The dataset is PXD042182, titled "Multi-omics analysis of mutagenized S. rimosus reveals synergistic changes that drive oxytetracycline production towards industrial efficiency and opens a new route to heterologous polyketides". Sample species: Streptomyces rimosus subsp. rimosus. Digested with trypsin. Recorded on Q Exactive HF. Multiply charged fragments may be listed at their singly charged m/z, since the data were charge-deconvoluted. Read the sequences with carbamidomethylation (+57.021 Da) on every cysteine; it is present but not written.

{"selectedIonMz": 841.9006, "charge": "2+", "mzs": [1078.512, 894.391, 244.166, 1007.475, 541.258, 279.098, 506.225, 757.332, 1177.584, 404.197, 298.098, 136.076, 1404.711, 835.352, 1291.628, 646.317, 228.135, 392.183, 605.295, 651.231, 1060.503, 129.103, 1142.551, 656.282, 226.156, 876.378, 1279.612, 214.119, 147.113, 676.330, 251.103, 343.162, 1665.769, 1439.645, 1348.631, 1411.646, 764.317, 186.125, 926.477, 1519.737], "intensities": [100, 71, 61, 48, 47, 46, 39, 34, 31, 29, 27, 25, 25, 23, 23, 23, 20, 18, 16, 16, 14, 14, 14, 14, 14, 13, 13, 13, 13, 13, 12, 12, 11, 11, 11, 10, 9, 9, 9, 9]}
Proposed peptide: YDINVALHTDHCPK
How sure: very high, 99%
Could also be: none close
Modified residues: only the fixed ones; Elemental formula: C73H111N21O23S; Monoisotopic mass: 1681.7882 Da; Explained intensity: 93%; Cleavages seen: 13 of 13; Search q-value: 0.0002; From protein: Fructose-bisphosphate aldolase (fba2, A0ABY3Z4Z8); Position in protein: 86-99; Protein's organism: Streptomyces rimosus; Stretches of unproven order: none
Assignments:
129.103	y1-H2O
136.076	immonium Y
147.113	y1
186.125	NV-CO internal
214.119	NV internal
226.156	y2-H2O
228.135	IN internal
244.166	y2
251.103	a2
279.098	b2
298.098	HC internal
343.162	DIN internal
392.183	b3
404.197	y3
506.225	b4
541.258	y4
605.295	b5
646.317	y11 2+
656.282	y5
676.330	b6
757.332	y6
876.378	y7-H2O
894.391	y7
926.477	b8
1007.475	y8
1060.503	y9-H2O
1078.512	y9
1142.551	b10
1177.584	y10
1279.612	b11
1291.628	y11
1404.711	y12
1411.646	a12
1439.645	b12
1519.737	y13